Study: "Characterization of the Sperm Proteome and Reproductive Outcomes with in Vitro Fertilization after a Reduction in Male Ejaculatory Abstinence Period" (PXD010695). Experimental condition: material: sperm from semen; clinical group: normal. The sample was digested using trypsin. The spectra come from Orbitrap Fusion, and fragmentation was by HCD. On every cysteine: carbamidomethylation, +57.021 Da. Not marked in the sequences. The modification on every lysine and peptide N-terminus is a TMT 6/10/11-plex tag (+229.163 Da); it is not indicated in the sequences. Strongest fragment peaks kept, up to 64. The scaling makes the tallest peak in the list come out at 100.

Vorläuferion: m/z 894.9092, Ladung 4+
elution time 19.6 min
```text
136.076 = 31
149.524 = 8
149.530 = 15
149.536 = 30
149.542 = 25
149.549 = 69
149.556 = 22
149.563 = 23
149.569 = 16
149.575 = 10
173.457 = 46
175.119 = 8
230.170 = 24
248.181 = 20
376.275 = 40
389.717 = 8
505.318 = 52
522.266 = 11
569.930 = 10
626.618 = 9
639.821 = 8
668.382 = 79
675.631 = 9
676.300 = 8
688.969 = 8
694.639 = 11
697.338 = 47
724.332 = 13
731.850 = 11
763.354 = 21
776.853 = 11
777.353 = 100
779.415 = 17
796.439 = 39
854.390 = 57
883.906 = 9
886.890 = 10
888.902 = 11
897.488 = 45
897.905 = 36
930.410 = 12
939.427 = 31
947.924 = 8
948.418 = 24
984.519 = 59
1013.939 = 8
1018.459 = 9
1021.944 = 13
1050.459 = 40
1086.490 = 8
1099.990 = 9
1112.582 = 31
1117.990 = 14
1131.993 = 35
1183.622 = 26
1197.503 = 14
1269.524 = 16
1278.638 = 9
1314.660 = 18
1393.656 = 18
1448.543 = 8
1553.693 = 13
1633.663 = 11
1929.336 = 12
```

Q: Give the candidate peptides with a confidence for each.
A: GKDTCEEDCPGSTM[+15.9949]GYMAQSTQYEK
Confidence: confident, 99%

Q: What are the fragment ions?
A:
777.353	b9^2+
668.382	y3
984.519	y6
854.390	b11^2+
505.318	y2
697.338	b8^2+
897.488	y5
1050.459	b15^2+
376.275	y1
796.439	y4
897.905	b12^2+
1131.993	b16^2+
1112.582	y7
939.427	b13-H2O^2+
136.076	imm. Y
1183.622	y8
230.170	whole tag
948.418	b13^2+
1314.660	y9
1393.656	b8
779.415	y4-NH3
1197.503	b17^2+
1021.944	b14^2+
1553.693	b9
888.902	b12-H2O^2+
1278.638	b7
389.717	y4-H2O^2+
639.821	b7^2+